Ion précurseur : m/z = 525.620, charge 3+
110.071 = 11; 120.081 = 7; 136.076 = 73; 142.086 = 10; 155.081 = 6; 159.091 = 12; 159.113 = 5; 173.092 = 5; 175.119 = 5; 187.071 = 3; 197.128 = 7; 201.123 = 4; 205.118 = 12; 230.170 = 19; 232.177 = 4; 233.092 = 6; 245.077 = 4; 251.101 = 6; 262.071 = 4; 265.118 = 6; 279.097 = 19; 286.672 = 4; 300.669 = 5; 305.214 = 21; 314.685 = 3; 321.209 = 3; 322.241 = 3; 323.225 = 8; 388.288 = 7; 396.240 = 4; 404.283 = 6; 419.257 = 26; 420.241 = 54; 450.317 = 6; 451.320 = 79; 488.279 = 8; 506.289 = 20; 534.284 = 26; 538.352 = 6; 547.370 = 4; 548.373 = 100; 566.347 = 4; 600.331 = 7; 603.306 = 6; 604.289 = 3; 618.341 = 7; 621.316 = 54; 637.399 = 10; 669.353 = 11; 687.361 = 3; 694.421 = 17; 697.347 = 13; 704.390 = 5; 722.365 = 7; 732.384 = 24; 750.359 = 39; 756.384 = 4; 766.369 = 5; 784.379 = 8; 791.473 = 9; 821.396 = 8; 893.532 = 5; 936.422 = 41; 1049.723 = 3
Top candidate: (+304.21)-DNYSPGWK(+304.21)
Conf.: 99%
PTMs: a TMTpro tag on the N-terminus and a TMTpro tag on K8
Calculated mass: 1573.8386 Da
Backbone bonds with an ion: 7 of 7
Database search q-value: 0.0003
Protein's organism: Mus musculus
Precursor neutral mass: 1573.838 Da
Ions assigned: 451.32 [y1] | 136.08 [immonium Y] | 420.24 [b1] | 534.28 [b2] | 305.21 [cleaved tag] | 506.29 [a2] | 694.42 [y3] | 697.35 [b3] | 159.09 [immonium W] | 669.35 [a3] | 637.40 [y2] | 791.47 [y4] | 784.38 [b4] | 766.37 [b4-H2O] | 756.38 [a4] | 396.24 [y4(2+)]

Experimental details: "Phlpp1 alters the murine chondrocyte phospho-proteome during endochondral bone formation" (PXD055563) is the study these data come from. Sampled organism(s): Mus musculus. Sample conditions: material: chondrocytes; extract: total protein (unenriched); fraction: 06. Enzyme: trypsin. MS instrument: Orbitrap Fusion Lumos.